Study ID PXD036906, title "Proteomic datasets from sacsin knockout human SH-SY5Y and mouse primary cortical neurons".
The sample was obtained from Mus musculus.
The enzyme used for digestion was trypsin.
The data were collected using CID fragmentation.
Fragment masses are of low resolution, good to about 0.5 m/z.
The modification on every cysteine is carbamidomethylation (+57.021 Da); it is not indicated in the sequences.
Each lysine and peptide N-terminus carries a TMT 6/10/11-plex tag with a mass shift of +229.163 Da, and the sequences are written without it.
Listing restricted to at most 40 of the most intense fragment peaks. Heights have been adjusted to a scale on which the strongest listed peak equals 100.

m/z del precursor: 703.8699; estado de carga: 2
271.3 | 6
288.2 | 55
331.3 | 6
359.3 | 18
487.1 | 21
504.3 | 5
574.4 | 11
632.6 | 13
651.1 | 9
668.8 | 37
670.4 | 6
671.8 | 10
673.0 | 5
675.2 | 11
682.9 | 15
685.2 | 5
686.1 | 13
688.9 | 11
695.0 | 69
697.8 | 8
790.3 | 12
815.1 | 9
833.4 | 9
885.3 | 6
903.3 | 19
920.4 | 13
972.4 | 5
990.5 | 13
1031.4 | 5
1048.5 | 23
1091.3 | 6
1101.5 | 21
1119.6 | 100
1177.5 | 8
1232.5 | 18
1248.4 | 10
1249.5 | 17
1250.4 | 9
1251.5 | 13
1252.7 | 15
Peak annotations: 271.3 [y2-NH3]; 288.2 [y2]; 331.3 [a1]; 359.3 [b1]; 487.1 [b2 or y4-NH3]; 504.3 [y4]; 574.4 [b3]; 675.2 [a4]; 685.2 [b4-H2O]; 695.0 [p-H2O++]; 790.3 [b5]; 833.4 [y7]; 885.3 [b6-H2O]; 903.3 [b6]; 920.4 [y8]; 972.4 [b7-H2O]; 990.5 [b7]; 1031.4 [y9-NH3]; 1048.5 [y9]; 1101.5 [b8-H2O]; 1119.6 [b8]; 1232.5 [b9]
Best candidate: EQSESLSELR
Confidence in the match: 0.99
Runners-up: none
Mods: only the fixed ones; Monoisotopic mass: 1405.7252 Da; Share of listed intensity explained: 68%; Backbone bonds with an ion: 8 of 9; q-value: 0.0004; From protein: Microtubule cross-linking factor 3 (Mtcl3, Q6NZL0); Organism: Mus musculus; Measured neutral mass: 1405.725 Da; Residues whose order the peaks leave open: E4-S5